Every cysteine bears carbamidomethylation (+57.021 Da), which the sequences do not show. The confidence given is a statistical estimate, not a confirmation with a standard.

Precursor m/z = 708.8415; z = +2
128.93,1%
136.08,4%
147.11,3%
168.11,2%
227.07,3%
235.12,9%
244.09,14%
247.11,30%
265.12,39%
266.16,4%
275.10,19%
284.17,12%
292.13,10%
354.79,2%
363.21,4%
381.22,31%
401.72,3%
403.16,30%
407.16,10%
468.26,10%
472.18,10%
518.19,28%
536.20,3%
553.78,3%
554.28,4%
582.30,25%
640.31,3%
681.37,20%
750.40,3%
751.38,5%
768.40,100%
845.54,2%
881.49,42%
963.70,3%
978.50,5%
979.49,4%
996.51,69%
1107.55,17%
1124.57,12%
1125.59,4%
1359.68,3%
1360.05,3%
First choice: EYQDLSVNSPHK
Match confidence: 99%
Mods: none | Calculated mass: 1415.6681 Da | Error: +0.2 ppm | Intensity explained: 89% | Cleavages seen: 10 of 11 | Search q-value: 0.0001 | From protein: Tubulin--tyrosine ligase-like protein 12 (LOC113504841, A0A7E5WS43) | Residues: 306-317 | Precursor neutral mass: 1415.668 Da | Order not shown by the fragments: E1-Y2
What each peak is: {"136.08": "imm Y", "147.11": "y1", "235.12": "internal PH", "244.09": "internal QD", "265.12": "a2", "266.16": "y2-H2O", "275.10": "b2-H2O", "284.17": "y2", "292.13": "internal YQ", "363.21": "y3-H2O", "381.22": "y3", "403.16": "b3-H2O", "407.16": "internal YQD", "468.26": "y4", "518.19": "b4-H2O", "536.20": "b4", "553.78": "y10-H2O 2+", "554.28": "y10-NH3 2+", "582.30": "y5", "681.37": "y6", "750.40": "y7-H2O", "751.38": "y7-NH3", "768.40": "y7", "881.49": "y8", "978.50": "y9-H2O", "979.49": "y9-NH3", "996.51": "y9", "1107.55": "y10-NH3", "1124.57": "y10"}

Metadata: Species in the dataset: Spodoptera frugiperda and Trichoplusia ni. Sample details: strain: High Five; material: cells; extract: tryptic peptides, high pH reversed-phase prefractionated; method: MaxQuant Andromeda peak list, HCD FTMS. Digestion: trypsin. Fragment m/z values are singly charged equivalents where a charge could be assigned, and as recorded otherwise.